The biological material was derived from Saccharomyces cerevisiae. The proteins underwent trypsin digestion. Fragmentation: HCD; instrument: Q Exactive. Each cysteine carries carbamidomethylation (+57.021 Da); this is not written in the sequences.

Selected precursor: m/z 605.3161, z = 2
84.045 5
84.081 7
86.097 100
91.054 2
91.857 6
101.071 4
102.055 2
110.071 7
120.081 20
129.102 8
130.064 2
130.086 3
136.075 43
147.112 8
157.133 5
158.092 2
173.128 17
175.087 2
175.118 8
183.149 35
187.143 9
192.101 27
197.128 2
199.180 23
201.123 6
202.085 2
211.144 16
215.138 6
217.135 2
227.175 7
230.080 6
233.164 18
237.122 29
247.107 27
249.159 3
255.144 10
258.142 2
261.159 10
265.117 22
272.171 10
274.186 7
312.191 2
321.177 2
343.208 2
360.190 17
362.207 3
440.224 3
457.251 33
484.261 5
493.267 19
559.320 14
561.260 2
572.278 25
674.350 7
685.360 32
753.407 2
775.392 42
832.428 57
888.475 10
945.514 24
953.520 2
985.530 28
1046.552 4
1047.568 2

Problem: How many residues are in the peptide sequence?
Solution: 10 residues.

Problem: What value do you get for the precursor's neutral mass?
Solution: 1208.618 Da. Working: subtract the proton mass 1.00728 from the m/z, then multiply by 2.

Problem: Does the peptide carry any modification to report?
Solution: None.

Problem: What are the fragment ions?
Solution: 175.12 [y1], 272.17 [y2], 343.21 [y3], 457.25 [y4], 572.28 [y5], 685.36 [y6], 832.43 [y7], 945.51 [y8], 1046.55 [y9], 265.12 [b2], 158.09 [y1-NH3], 255.14 [y2-NH3], 440.22 [y4-NH3], 247.11 [b2-H2O], 360.19 [b3-H2O], 237.12 [a2], 187.14 [internal TI-CO], 197.13 [internal TI-H2O], 215.14 [internal TI], 233.16 [internal IF-CO], 261.16 [internal IF], 362.21 [internal TIF], 86.10 [imm(L/I)], 120.08 [imm(F)], 136.08 [imm(Y)]

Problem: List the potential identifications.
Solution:
* YTIFIDNAPR (prob. 99%)